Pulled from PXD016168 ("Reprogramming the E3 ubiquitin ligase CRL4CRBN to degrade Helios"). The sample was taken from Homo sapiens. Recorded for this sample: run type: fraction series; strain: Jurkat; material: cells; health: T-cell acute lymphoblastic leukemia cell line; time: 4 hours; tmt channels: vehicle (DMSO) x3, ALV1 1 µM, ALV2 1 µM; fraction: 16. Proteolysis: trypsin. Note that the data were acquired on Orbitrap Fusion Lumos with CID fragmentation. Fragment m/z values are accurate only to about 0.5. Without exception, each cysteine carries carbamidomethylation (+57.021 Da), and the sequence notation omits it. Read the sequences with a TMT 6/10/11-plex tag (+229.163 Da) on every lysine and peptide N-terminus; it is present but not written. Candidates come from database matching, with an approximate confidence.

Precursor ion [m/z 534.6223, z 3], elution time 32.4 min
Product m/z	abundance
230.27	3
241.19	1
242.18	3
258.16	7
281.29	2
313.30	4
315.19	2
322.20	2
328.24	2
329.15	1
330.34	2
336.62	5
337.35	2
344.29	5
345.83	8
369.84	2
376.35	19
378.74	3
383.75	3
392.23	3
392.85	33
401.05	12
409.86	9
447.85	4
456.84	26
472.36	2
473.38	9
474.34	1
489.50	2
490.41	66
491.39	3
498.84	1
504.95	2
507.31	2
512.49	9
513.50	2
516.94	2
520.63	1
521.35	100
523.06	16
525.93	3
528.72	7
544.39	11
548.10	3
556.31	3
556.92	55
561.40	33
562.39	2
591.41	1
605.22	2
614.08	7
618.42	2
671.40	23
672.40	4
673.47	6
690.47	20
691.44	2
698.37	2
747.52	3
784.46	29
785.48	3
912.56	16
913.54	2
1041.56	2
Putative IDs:
1. NPDDLQEANK 99%
Explained intensity: 85%
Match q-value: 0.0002
From protein: ADP-ribosylation factor-binding protein GGA3 (GGA3, Q9NZ52)
Location: 186-195
Neutral mass: 1600.845 Da
What each peak is: 376.35 = y1 +K | 490.41 = y2 +N | 561.40 = y3 +A | 690.47 = y4 +E | 345.83 = y4²⁺ | 409.86 = y5²⁺ +Q | 344.29 = b1 +N | 556.31 = b3 +PD | 671.40 = b4 +D | 784.46 = b5 +L | 392.85 = b5²⁺ | 912.56 = b6 +Q | 456.84 = b6²⁺ | 1041.56 = b7 +E | 521.35 = b7²⁺ | 556.92 = b8²⁺ +A | 614.08 = b9²⁺ +N | 473.38 = y2-NH3 | 544.39 = y3-NH3 | 673.47 = y4-NH3 | 401.05 = y5-H2O²⁺ | 383.75 = b5-H2O²⁺ | 447.85 = b6-H2O²⁺ | 512.49 = b7-H2O²⁺ | 528.72 = prec-H2O³⁺ | 474.34 = y2-NH3 M+1 | 491.39 = y2 M+1 | 562.39 = y3 M+1 | 691.44 = y4 M+1 | 785.48 = b5 M+1 | 913.54 = b6 M+1